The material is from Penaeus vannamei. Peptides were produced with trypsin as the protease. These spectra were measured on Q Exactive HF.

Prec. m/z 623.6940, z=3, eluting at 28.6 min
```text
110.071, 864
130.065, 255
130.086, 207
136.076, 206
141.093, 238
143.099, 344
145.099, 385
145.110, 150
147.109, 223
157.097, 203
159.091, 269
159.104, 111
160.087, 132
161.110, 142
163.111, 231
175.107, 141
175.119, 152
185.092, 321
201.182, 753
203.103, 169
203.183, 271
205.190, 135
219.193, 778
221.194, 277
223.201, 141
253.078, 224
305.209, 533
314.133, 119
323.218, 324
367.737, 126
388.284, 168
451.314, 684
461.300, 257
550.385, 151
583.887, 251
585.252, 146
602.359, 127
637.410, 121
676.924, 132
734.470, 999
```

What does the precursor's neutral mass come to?
First m/z − 1.00728, then × 3: 1868.060 Da.

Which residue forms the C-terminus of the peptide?
K, that is, lysine.

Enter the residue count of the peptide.
It contains 11 residues.

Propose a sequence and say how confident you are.
TTENAWK[+304.2054]PSVK[+304.2054] (very strong, 99%)

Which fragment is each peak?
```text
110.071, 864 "unassigned"
130.065, 255 "unassigned"
130.086, 207 "unassigned"
136.076, 206 "unassigned"
141.093, 238 "unassigned"
143.099, 344 "unassigned"
145.099, 385 "unassigned"
145.110, 150 "unassigned"
147.109, 223 "unassigned"
157.097, 203 "unassigned"
159.091, 269 "Imm-W"
159.104, 111 "unassigned"
160.087, 132 "unassigned"
161.110, 142 "unassigned"
163.111, 231 "unassigned"
175.107, 141 "a2"
175.119, 152 "unassigned"
185.092, 321 "b2-H2O"
201.182, 753 "unassigned"
203.103, 169 "b2"
203.183, 271 "unassigned"
205.190, 135 "unassigned"
219.193, 778 "unassigned"
221.194, 277 "unassigned"
223.201, 141 "unassigned"
253.078, 224 "unassigned"
305.209, 533 "cleaved tag"
314.133, 119 "b3-H2O"
323.218, 324 "unassigned"
367.737, 126 "y4++"
388.284, 168 "unassigned"
451.314, 684 "y1"
461.300, 257 "unassigned"
550.385, 151 "y2"
583.887, 251 "y5++"
585.252, 146 "unassigned"
602.359, 127 "unassigned"
637.410, 121 "y3"
676.924, 132 "y6++"
734.470, 999 "y4"
```

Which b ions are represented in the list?
b2.

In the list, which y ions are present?
y1, y2, y3, y4, y5 and y6.